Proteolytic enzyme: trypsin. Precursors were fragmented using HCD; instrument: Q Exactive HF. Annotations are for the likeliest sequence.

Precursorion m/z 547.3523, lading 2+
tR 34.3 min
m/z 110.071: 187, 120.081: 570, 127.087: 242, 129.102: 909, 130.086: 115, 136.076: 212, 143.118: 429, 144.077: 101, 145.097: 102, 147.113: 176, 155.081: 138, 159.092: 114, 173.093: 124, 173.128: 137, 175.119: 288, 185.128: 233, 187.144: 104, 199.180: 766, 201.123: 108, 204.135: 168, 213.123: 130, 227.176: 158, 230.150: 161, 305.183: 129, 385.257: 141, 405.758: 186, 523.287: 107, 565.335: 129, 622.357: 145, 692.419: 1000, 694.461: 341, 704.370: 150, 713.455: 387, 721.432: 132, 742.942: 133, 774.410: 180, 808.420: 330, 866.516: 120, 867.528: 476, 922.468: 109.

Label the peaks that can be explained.
129.10  y1-H2O
199.18  a2
867.53  y9
713.46  y7
405.76  y8^2+
147.11  y1
227.18  b2
565.34  b6
130.09  y1-NH3

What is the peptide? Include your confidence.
{"LIGPPSAIVVK": "99%"}

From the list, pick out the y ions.
y1, y7, y8 and y9.

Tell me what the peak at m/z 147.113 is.
What appears at m/z 147.113 is y1, namely the last residue (K), charge 1+.

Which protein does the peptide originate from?
Keratin, type II cytoskeletal 8 (KRT8, F6WKL7), residues 463 to 473.